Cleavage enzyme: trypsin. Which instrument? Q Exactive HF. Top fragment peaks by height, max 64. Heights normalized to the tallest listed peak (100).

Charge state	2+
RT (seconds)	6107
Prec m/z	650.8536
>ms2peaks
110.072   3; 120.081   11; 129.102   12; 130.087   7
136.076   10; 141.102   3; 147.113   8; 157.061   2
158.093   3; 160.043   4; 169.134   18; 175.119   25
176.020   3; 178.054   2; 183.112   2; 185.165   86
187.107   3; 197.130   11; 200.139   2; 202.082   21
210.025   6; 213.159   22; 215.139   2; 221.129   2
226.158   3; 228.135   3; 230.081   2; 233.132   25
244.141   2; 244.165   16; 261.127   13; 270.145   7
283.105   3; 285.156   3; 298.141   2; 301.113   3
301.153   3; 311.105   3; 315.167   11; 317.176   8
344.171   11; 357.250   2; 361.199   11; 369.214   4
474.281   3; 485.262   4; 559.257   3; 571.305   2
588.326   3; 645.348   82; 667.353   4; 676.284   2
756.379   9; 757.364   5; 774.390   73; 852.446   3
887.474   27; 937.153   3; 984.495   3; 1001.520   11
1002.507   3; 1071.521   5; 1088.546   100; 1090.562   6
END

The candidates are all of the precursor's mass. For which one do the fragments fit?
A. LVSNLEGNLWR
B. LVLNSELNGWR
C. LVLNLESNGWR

LVSNLEGNLWR (A). Matches (b and y ions) = 10 for A, 6 for B and 4 for C.

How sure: 0.99
Fragment ions: 158.093: y(1)-NH3 | 175.119: y(1) | 185.165: a(2) | 187.107: internal VS | 200.139: internal NL-CO | 202.082: internal SN | 213.159: b(2) | 228.135: internal NL | 283.105: internal EGN-H2O | 285.156: internal GNL | 301.113: internal EGN | 301.153: internal VSN | 315.167: internal SNL | 344.171: y(2)-NH3 | 361.199: y(2) | 474.281: y(3) | 571.305: y(4)-NH3 | 588.326: y(4) | 645.348: y(5) | 756.379: y(6)-H2O | 757.364: y(6)-NH3 | 774.390: y(6) | 887.474: y(7) | 984.495: y(8)-NH3 | 1001.520: y(8) | 1071.521: y(9)-NH3 | 1088.546: y(9)